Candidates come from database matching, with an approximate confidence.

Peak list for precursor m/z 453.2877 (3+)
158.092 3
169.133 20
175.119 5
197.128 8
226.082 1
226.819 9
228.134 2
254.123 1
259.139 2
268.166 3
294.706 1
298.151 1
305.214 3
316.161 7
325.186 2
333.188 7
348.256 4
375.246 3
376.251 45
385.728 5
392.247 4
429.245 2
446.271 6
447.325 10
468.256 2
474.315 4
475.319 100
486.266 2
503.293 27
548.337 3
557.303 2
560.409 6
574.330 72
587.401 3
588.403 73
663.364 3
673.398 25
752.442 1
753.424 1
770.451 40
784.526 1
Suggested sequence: [TMTpro]-AVIPVAGLGTR (confident, 99%)
Molecular formula: C55[13C]7H109N15[15N]2O16
Precursor mass error: -0.1 ppm
Share of listed intensity explained: 93%
Measured neutral mass: 1356.841 Da
Annotated peaks:
ion	m/z
y(1)-NH3+	158.092
int. PV-CO	169.133
y(1)+	175.119
int. PV	197.128
int. VAG	228.134
y(2)-NH3+	259.139
int. PVA	268.166
intact tag	305.214
y(3)-NH3+	316.161
int. PVAG	325.186
y(3)+	333.188
a(1)+	348.256
b(1)+	376.251
y(8)++	385.728
y(4)-NH3+	429.245
y(4)+	446.271
a(2)+	447.325
b(2)+	475.319
y(5)-NH3+	486.266
y(5)+	503.293
y(6)-NH3+	557.303
a(3)+	560.409
y(6)+	574.330
b(3)+	588.403
y(7)+	673.398
y(8)-H2O+	752.442
y(8)-NH3+	753.424
y(8)+	770.451
b(5)+	784.526

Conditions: Proteolysis: trypsin. MS instrument: Orbitrap Fusion Lumos.